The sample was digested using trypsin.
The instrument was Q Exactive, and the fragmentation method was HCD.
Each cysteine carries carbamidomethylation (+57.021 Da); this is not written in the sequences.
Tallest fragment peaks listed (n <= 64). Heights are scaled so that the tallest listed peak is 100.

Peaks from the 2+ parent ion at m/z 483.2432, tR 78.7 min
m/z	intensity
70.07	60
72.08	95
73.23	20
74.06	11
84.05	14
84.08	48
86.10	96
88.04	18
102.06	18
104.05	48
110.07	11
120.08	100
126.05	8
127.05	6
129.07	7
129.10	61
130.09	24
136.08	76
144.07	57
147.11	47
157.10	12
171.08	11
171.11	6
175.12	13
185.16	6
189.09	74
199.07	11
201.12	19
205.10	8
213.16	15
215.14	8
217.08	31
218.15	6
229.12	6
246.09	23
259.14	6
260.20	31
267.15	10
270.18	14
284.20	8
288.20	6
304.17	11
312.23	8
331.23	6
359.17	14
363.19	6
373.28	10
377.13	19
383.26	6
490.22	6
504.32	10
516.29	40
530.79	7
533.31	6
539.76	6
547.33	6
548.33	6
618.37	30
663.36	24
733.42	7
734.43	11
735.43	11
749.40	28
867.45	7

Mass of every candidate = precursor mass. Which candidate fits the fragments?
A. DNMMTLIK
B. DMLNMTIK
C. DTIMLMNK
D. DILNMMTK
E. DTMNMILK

Answer: E
Matching the b and y ions to the spectrum gives 3 for A, 2 for B, 3 for C, 2 for D and 7 for E.

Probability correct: 0.99
Assignments:
m/z 86.10: immonium L/I
m/z 189.09: a2
m/z 129.10: y1-H2O
m/z 84.08: immonium K-NH3
m/z 104.05: immonium M
m/z 147.11: y1
m/z 217.08: b2
m/z 260.20: y2
m/z 618.37: y5
m/z 749.40: y6
m/z 130.09: y1-NH3
m/z 377.13: internal MNM
m/z 88.04: a1
m/z 359.17: internal NMI
m/z 199.07: b2-H2O
m/z 74.06: immonium T
m/z 504.32: y4
m/z 373.28: y3
m/z 490.22: internal MNMI
Apparently also in the isolation window: VGFFGGNIR (2+), giving b2 157.10, y1 175.12, y2 288.20, b3 304.17, y5 516.29, y6 663.36, y8 867.45